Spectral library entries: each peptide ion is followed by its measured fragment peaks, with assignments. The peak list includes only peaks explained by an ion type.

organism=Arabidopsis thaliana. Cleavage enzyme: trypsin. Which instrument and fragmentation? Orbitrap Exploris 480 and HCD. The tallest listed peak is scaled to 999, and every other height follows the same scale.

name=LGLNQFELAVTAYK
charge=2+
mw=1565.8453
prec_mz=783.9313
peak,mz,RA,label
1,120.081,349,imm. F
2,129.103,487,y_1-H2O
3,130.087,220,y_1-NH3
4,136.076,493,imm. Y
5,143.118,134,a_2
6,147.113,322,y_1
7,171.113,286,b_2
8,173.129,115,VT-CO internal
9,183.113,147,VT-H2O internal
10,200.140,80,LN-CO internal
11,201.124,105,VT internal
12,228.135,164,LN internal
13,243.110,358,NQ internal
14,277.120,76,FE internal
15,284.197,173,b_3
16,285.157,181,GLN internal
17,310.177,593,y_2
18,381.215,415,y_3
19,398.242,176,b_4
20,461.242,90,FELA internal
21,482.263,635,y_4
22,509.273,83,b_5-NH3
23,526.301,123,b_5
24,576.314,150,y_10-H2O²⁺
25,581.333,323,y_5
26,585.318,82,y_10²⁺
27,652.370,293,y_6
28,765.457,429,y_7
29,894.495,772,y_8
30,1041.565,999,y_9
31,1152.603,169,y_10-NH3
32,1169.633,304,y_10
33,1283.665,240,y_11
Assignment confidence: 90%
Alternatives: IGLNQFELAVTAYK, probability 10%

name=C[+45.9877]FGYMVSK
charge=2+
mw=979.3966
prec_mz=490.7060
peak,mz,RA,label
1,120.081,587,imm. F
2,122.010,165,a_1
3,129.103,129,y_1-H2O
4,130.087,57,y_1-NH3
5,136.076,276,imm. Y
6,147.113,110,y_1
7,187.108,22,VS internal
8,193.098,41,GY-CO internal
9,203.121,29,MV-CO internal
10,205.098,25,FG internal
11,216.135,60,y_2-H2O
12,221.092,99,GY internal
13,231.115,33,MV internal
14,234.146,298,y_2
15,269.079,999,a_2
16,295.111,25,YM internal
17,297.073,66,b_2
18,315.204,22,y_3-H2O
19,333.214,149,y_3
20,352.133,245,GYM internal
21,354.095,38,b_3
22,368.161,37,FGY internal
23,416.209,19,y_7²⁺
24,451.202,51,GYMV internal
25,464.254,110,y_4
26,627.319,78,y_5
27,684.340,551,y_6
28,831.409,62,y_7
Assignment confidence: 99%

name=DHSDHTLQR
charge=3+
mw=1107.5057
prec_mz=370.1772
peak,mz,RA,label
1,175.119,478,y_1
2,187.144,159,TL-CO internal
3,197.129,59,TL-H2O internal
4,215.140,57,TL internal
5,225.099,781,a_2
6,235.083,152,b_2-H2O
7,253.094,931,b_2
8,286.151,181,y_2-NH3
9,287.604,95,b_5-H2O²⁺
10,296.610,349,b_5²⁺
11,303.178,603,y_2
12,312.131,63,a_3
13,318.683,492,y_5-H2O²⁺
14,322.116,97,b_3-H2O
15,327.688,322,y_5²⁺
16,331.834,155,y_8³⁺
17,338.129,147,b_6-H2O²⁺
18,340.126,232,b_3
19,347.134,88,b_6²⁺
20,364.173,458,precursor-H2O³⁺
21,376.196,109,y_6-H2O²⁺
22,385.202,85,y_6²⁺
23,416.262,951,y_3
24,419.713,335,y_7-H2O²⁺
25,428.718,277,y_7²⁺
26,437.143,186,b_4-H2O
27,455.153,344,b_4
28,499.300,116,y_4-H2O
29,517.310,999,y_4
30,564.218,76,a_5
31,592.212,128,b_5
32,654.368,94,y_5
Assignment confidence: 99%